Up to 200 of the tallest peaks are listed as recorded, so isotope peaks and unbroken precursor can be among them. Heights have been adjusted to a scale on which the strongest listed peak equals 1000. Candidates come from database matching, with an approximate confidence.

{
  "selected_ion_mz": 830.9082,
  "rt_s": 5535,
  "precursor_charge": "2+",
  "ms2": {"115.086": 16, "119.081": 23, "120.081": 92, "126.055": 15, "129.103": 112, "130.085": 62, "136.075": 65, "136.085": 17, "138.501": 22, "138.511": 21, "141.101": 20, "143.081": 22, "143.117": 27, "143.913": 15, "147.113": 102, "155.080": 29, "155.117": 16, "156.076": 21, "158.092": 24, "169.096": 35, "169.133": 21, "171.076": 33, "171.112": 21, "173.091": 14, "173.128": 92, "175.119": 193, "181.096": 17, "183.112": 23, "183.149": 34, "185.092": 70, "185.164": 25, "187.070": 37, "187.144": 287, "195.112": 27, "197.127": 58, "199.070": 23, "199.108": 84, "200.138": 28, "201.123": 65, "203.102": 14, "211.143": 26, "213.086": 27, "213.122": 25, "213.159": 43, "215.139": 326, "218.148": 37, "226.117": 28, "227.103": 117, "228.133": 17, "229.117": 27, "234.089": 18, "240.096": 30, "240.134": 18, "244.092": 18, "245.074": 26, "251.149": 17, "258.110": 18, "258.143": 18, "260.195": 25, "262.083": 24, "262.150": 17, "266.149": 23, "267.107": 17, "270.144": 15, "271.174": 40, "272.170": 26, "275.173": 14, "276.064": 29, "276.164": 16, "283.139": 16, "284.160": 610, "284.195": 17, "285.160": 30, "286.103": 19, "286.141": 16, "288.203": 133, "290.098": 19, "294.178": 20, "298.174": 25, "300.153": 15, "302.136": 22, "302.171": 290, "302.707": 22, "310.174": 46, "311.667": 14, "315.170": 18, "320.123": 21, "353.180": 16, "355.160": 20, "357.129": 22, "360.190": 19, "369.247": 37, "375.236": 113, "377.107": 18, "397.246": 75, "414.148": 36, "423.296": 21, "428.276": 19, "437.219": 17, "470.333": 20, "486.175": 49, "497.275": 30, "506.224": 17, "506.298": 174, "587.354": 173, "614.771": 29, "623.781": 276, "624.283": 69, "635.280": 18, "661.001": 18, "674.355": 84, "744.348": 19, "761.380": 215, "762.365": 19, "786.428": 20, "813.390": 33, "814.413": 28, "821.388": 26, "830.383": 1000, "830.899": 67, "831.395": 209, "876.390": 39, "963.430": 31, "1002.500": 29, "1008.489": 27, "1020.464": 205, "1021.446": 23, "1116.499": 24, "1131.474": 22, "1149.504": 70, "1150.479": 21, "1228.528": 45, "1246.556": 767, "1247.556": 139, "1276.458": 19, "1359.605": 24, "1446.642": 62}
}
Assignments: 175.12 -> y1, 262.15 -> y2, 375.24 -> y3, 674.36 -> y6, 761.38 -> y7, 963.43 -> y9, 1020.46 -> y10, 1149.50 -> y11, 1246.56 -> y12, 623.78 -> y12 2+, 215.14 -> b2, 302.17 -> b3, 158.09 -> y1-NH3, 744.35 -> y7-NH3, 614.77 -> y12-H2O 2+, 197.13 -> b2-H2O, 284.16 -> b3-H2O, 397.25 -> b4-H2O, 187.14 -> a2, 173.13 -> internal LS-CO, 183.11 -> internal LS-H2O, 183.15 -> internal IP-CO, 185.09 -> internal SP, 187.07 -> internal EG, 199.11 -> internal PE-CO, 201.12 -> internal LS, 211.14 -> internal IP, 227.10 -> internal PE, 229.12 -> internal DL, 290.10 -> internal SDS, 298.17 -> internal SIP, 624.28 -> y12 2+ M+1, 1247.56 -> y12 M+1
Possible sequences:
- TLSIPEGSDSPSDLSR	high
Elemental formula: C68H113N19O29
Explained intensity: 51%
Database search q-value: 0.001
Taxon: Caenorhabditis elegans

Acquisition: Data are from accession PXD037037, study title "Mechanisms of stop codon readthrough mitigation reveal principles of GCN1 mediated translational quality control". Species in the dataset: Caenorhabditis elegans and Homo sapiens. Digestion was done with trypsin. Fragmentation by HCD; spectra measured on Q Exactive HF.